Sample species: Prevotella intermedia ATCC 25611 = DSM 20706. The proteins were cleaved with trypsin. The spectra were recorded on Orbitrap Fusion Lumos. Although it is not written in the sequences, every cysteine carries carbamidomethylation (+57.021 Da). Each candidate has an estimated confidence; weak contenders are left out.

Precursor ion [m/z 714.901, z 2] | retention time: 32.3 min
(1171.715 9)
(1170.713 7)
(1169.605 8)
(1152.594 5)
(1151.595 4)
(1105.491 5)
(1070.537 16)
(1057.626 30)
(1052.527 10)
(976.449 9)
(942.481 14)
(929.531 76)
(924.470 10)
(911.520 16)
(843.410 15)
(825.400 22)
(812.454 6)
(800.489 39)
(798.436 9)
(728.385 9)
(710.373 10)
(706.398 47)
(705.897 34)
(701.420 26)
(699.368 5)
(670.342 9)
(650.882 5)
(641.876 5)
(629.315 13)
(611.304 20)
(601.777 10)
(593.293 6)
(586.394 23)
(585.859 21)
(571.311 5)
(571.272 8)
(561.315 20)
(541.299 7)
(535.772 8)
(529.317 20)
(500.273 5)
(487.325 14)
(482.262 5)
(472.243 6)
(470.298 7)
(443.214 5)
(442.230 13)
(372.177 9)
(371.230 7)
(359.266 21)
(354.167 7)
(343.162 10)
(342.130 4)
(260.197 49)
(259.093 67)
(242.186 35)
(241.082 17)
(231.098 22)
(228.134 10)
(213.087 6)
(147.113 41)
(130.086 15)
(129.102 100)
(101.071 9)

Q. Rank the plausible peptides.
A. EELKEVDVQVLK
Match probability: 0.99

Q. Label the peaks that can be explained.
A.
Q immonium: 101.07
y1-18: 129.10
y1-17: 130.09
y1: 147.11
int. VQ: 228.13
a2: 231.10
b2-18: 241.08
y2-18: 242.19
b2: 259.09
y2: 260.20
int. DVQ: 343.16
b3-18: 354.17
y3: 359.27
int. ELK: 371.23
b3: 372.18
int. VDVQ: 442.23
int. EVDV: 443.21
y4-17: 470.30
int. KEVD: 472.24
b4-18: 482.26
y4: 487.33
b4: 500.27
y9^2+: 529.32
b9^2+: 535.77
y10^2+: 585.86
y5: 586.39
b5-18: 611.30
b5: 629.32
y6: 701.42
p-18^2+: 705.90
p-18^2+ isotope: 706.40
b6-18: 710.37
b6: 728.39
y7: 800.49
b7-18: 825.40
b7: 843.41
y8-18: 911.52
b8-18: 924.47
y8: 929.53
b8: 942.48
b9-18: 1052.53
y9: 1057.63
b9: 1070.54
b10-18: 1151.60
b10-18 isotope: 1152.59
b10: 1169.61
y10: 1170.71
y10 isotope: 1171.72

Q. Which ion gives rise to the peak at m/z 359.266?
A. The signal at m/z 359.266 is annotated y3: the last 3 residues (VLK), charge 1+.

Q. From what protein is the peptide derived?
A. Uncharacterized protein (CTM46_03220, A0A2D3LJ10), residues 131 to 142; number of other genes with the same peptide: 9.

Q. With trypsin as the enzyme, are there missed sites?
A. Uncut after K4; total 1.

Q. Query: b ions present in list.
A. b2, b3, b4, b5, b6, b7, b8, b9 and b10.